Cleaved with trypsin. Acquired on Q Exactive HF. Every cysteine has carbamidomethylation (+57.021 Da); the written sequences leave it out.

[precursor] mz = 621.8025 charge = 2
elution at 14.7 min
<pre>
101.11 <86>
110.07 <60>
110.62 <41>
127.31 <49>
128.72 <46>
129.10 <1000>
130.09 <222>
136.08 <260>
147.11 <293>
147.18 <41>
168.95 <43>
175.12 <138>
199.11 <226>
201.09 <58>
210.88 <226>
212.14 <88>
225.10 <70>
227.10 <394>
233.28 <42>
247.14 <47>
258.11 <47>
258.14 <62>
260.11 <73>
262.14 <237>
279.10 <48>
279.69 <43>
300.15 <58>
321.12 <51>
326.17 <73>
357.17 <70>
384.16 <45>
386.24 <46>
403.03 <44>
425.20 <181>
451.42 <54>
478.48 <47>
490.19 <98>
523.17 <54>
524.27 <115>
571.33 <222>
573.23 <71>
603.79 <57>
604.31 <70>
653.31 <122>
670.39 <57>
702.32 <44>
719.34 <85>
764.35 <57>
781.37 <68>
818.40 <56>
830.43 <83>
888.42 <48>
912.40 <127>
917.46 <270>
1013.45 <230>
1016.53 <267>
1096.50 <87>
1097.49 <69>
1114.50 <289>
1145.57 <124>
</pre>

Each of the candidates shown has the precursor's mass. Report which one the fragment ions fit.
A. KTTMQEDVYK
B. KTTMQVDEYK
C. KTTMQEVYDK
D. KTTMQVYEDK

Result: C, KTTMQEVYDK. Counting the matched b and y ions gives 9 for A, 7 for B, 12 for C and 8 for D.

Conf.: 0.99
Fragment assignments: {"a1": 101.11, "y1-H2O": 129.10, "y1-NH3": 130.09, "immonium Y": 136.08, "y1": 147.11, "b2-H2O": 212.14, "y2": 262.14, "internal QEV": 357.17, "y3": 425.20, "internal TMQE": 490.19, "y4": 524.27, "y5": 653.31, "b6-NH3": 702.32, "b6": 719.34, "y6-NH3": 764.35, "y6": 781.37, "b7": 818.40, "y7": 912.40, "y8": 1013.45, "b9": 1096.50, "y9-NH3": 1097.49, "y9": 1114.50}